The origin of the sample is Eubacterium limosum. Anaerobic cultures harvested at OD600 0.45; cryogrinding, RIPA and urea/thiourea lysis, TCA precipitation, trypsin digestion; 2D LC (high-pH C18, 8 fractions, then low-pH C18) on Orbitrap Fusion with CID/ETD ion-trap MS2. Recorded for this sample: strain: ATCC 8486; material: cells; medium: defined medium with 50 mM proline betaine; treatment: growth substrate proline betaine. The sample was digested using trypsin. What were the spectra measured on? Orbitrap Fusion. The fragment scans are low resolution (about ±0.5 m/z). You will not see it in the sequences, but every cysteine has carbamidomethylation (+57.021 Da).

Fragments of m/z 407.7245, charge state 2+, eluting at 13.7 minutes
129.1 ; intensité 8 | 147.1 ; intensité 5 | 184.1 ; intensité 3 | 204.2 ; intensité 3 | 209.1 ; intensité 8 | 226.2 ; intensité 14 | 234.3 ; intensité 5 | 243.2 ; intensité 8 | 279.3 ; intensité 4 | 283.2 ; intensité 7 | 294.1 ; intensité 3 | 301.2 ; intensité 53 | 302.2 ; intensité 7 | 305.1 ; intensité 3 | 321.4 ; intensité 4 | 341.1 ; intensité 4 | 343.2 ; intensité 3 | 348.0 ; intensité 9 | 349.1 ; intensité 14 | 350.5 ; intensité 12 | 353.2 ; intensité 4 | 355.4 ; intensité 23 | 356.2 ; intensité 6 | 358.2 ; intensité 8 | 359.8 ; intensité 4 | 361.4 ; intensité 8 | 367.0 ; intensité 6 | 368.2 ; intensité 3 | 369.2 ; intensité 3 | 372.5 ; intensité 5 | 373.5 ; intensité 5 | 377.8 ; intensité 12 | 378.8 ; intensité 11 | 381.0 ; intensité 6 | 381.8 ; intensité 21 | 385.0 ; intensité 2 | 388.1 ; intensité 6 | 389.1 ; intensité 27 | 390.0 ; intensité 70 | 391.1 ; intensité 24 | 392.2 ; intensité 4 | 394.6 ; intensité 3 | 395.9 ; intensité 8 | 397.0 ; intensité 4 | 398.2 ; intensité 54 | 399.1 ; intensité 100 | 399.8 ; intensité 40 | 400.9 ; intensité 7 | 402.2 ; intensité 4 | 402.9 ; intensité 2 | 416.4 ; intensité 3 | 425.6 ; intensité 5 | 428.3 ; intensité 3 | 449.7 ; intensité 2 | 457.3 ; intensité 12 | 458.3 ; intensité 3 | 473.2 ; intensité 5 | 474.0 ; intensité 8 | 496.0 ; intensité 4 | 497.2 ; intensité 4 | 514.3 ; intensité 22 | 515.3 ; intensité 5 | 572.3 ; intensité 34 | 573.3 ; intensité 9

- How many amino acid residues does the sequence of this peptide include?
  8 residues.

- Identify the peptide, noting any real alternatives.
  NKDGVPGK
Confidence in the match: 99%

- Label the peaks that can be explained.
  129.1: y1-H2O
147.1: y1
204.2: y2
226.2: b2-NH3
243.2: b2
301.2: y3
341.1: b3-NH3
358.2: b3
399.1: p-H2O^2
457.3: y5
458.3: y5 13C
514.3: b5
515.3: b5 13C
572.3: y6
573.3: y6 13C

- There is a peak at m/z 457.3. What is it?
  The peak at m/z 457.3 is the ion y5, which here means the last 5 residues (GVPGK), charge 1+.

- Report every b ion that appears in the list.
  b2, b3 and b5.

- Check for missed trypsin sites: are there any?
  Total missed: 1 (after K2).

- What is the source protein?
  Large ribosomal subunit protein uL2 (rplB, A0AAC9W2M6), residues 70 to 77.